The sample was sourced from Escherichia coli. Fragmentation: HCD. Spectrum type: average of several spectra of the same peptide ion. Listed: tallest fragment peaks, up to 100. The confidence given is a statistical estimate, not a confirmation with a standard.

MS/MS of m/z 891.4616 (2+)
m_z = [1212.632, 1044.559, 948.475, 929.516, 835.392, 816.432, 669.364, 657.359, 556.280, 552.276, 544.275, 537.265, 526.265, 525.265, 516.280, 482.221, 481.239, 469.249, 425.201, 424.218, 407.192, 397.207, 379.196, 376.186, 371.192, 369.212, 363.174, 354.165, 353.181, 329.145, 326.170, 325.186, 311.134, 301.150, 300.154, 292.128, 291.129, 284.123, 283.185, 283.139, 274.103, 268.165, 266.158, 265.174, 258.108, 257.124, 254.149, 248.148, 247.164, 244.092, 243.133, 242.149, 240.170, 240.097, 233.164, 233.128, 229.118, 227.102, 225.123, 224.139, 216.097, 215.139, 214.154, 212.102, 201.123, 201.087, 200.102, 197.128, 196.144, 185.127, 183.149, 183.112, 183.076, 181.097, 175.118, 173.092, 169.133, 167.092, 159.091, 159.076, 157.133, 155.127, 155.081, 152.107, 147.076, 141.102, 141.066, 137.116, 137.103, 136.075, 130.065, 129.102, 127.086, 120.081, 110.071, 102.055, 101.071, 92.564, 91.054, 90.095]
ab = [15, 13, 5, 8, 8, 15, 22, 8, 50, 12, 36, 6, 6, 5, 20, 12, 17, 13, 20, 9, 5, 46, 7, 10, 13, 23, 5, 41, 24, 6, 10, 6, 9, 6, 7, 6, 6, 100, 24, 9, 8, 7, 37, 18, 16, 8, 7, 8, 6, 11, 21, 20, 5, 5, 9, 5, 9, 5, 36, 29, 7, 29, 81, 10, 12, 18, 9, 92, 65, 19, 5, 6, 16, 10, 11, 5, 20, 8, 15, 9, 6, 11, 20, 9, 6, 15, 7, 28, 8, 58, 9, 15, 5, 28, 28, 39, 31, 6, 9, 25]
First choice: QIEAGAPADLFISADQK[Label:13C(6)15N(2)]
How sure: 0.99
Also possible: none found
PTMs: a heavy SILAC label on K17; Share of listed intensity explained: 53%; Species: Escherichia coli; Order taken from the database: Q1-I2, A4-A6, P7-D9, A14-D15
Fragment annotation:
m/z 101.071: a(1)
m/z 102.055: immonium E
m/z 120.081: immonium F
m/z 137.116: y(1)-H2O
m/z 155.127: y(1)
m/z 200.102: int. AGA
m/z 214.154: a(2)
m/z 224.139: b(2)-H2O
m/z 225.123: b(2)-NH3
m/z 240.097: int. EAG-H2O
m/z 242.149: b(2)
m/z 258.108: int. EAG
m/z 265.174: y(2)-H2O
m/z 266.158: y(2)-NH3
m/z 274.103: int. SAD
m/z 283.185: y(2)
m/z 284.123: int. PAD
m/z 300.154: int. ADL
m/z 329.145: int. EAGA
m/z 353.181: b(3)-H2O
m/z 354.165: b(3)-NH3
m/z 371.192: b(3)
m/z 376.186: int. DLF
m/z 397.207: int. PADL
m/z 424.218: b(4)-H2O
m/z 425.201: b(4)-NH3
m/z 469.249: y(4)
m/z 481.239: b(5)-H2O
m/z 482.221: b(5)-NH3
m/z 544.275: int. PADLF
m/z 552.276: b(6)-H2O
m/z 556.280: y(5)
m/z 657.359: int. PADLFI
m/z 669.364: y(6)
m/z 816.432: y(7)
m/z 835.392: b(9)-H2O
m/z 929.516: y(8)
m/z 948.475: b(10)-H2O
m/z 1212.632: y(11)